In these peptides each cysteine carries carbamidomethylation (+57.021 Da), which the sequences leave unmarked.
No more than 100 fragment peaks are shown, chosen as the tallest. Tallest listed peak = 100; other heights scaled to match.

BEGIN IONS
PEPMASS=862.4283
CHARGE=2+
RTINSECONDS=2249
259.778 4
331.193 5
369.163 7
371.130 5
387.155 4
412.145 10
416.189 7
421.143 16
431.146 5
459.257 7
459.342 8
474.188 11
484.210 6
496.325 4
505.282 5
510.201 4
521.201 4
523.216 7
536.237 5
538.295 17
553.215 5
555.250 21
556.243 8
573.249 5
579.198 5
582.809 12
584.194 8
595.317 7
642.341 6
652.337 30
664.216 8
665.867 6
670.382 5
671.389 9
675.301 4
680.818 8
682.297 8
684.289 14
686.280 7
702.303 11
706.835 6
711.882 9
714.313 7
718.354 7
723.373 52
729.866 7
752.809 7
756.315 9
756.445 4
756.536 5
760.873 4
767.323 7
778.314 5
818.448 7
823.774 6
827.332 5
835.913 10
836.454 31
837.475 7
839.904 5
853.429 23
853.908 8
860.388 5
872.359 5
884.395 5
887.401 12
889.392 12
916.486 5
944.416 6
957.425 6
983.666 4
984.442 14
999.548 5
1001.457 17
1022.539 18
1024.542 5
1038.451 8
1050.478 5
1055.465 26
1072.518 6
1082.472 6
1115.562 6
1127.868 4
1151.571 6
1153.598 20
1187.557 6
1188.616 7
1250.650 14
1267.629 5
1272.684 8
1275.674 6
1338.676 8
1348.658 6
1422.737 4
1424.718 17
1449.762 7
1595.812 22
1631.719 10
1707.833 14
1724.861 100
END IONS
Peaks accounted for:
- y4, 538.30
- y5, 595.32
- y6, 652.34
- y7, 723.37
- y8, 836.45
- y9, 1022.54
- y10, 1151.57
- y11, 1250.65
- y13, 1424.72
- b4, 387.16
- b5, 474.19
- b6, 573.25
- b7, 702.30
- b9, 1001.46
- y14-H2O++, 760.87
- b6-H2O, 555.25
- b7-H2O, 684.29
- b9-NH3, 984.44
- b10-NH3, 1055.47
- p-NH3++, 853.91
Interpretation: ANNSSVEWLAGGPFFK
Probability correct: 90%
Modifications: none
Calculated mass: 1722.8366 Da
Bonds covered: 10 of 15
From protein: YCII-related domain-containing protein (PDIGIT_LOCUS13721, A0A9W4UT80)
Protein positions: 37-52
Precursor neutral mass: 1722.842 Da
Stretches of unproven order: A1-N3, P13-K16

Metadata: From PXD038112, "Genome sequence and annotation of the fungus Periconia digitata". organism=Periconia digitata. Proteomic data were generated to support genome annotation of the fungus Periconia digitata, grown in several liquid media. Mycelium proteins were extracted sequentially with different buffers and analysed by LC-MS/MS. Recorded for this sample: strain: Y3 (CNCM I-4278); material: mycelium. The proteins had been digested by trypsin. Spectra were acquired on timsTOF Pro.